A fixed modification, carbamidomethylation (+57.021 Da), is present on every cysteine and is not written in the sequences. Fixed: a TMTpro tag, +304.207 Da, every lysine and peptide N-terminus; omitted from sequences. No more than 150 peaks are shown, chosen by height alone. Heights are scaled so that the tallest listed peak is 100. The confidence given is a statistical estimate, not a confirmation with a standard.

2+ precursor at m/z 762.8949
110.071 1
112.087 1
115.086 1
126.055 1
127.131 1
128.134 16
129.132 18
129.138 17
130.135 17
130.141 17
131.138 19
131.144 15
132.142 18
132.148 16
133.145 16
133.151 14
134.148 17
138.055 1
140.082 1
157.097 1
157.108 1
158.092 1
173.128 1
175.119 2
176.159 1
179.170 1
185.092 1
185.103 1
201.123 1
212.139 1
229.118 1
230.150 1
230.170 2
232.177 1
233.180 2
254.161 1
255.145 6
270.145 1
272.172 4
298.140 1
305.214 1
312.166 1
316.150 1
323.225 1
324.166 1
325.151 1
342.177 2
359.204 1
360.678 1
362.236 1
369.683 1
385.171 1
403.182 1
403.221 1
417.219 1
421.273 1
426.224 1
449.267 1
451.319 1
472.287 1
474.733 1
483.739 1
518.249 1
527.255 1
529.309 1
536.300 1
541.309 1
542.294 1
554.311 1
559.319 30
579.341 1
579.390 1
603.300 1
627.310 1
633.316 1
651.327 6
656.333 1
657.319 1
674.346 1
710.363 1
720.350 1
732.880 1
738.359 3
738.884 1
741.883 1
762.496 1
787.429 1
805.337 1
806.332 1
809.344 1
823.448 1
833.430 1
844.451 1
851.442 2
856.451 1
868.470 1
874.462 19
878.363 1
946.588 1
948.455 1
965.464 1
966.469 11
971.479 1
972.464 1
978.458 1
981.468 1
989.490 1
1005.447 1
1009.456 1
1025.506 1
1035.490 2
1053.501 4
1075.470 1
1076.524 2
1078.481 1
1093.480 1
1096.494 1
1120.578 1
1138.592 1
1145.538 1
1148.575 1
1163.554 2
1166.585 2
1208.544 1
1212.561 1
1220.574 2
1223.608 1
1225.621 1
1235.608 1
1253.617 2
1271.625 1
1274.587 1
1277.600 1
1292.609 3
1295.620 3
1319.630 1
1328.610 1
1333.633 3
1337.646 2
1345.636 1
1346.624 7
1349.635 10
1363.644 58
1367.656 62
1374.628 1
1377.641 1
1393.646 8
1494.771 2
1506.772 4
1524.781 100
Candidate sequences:
* GSSDSLDSLSPR: 0.99
Modifications: only the fixed ones; Chemical formula: C56[13C]7H106N16[15N]2O25; Explained intensity: 68%; Bonds covered: 11 of 11; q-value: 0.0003; From protein: Neurabin-1 (Ppp1r9a, O35867); Precursor neutral mass: 1523.775 Da; Order not fixed by the main ion series: none
Fragment annotation:
1524.78 → prec
559.32 → y5
131.14 → reporter
874.46 → y8
129.13 → reporter
132.14 → reporter
129.14 → reporter
130.14 → reporter
130.14 → reporter
134.15 → reporter
128.13 → reporter
133.15 → reporter
132.15 → reporter
131.14 → reporter
133.15 → reporter
966.47 → b7
651.33 → b4
255.15 → y2-NH3
1053.50 → b8
272.17 → y2
738.36 → b5
342.18 → y3-NH3
1253.62 → b10
1035.49 → b8-H2O
175.12 → y1
1166.59 → b9
1163.55 → y11
851.44 → b6
1076.52 → y10
362.24 → b1
359.20 → y3
674.35 → y6
1148.58 → b9-H2O
1235.61 → b10-H2O
472.29 → y4
305.21 → whole tag
989.49 → y9
449.27 → b2
541.31 → y5-H2O
787.43 → y7
720.35 → b5-H2O
856.45 → y8-H2O
112.09 → R-NH3 immonium
1138.59 → a9
158.09 → y1-NH3
657.32 → y6-NH3
536.30 → b3
823.45 → a6
972.46 → y9-NH3
1225.62 → a10
971.48 → y9-H2O
948.46 → b7-H2O
316.15 → internal DSL
1025.51 → a8
421.27 → a2
1145.54 → y11-H2O
157.11 → y1-H2O
298.14 → internal DSL-H2O
656.33 → y6-H2O
403.18 → internal SDSL
833.43 → b6-H2O
127.13 → reporter
542.29 → y5-NH3
710.36 → a5
254.16 → y2-H2O
633.32 → b4-H2O

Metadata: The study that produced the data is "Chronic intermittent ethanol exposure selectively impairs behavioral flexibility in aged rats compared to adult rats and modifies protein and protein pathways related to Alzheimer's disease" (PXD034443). Taxon: Rattus norvegicus. Proteins were subjected to digestion with trypsin. Instrument of acquisition: Q Exactive HF.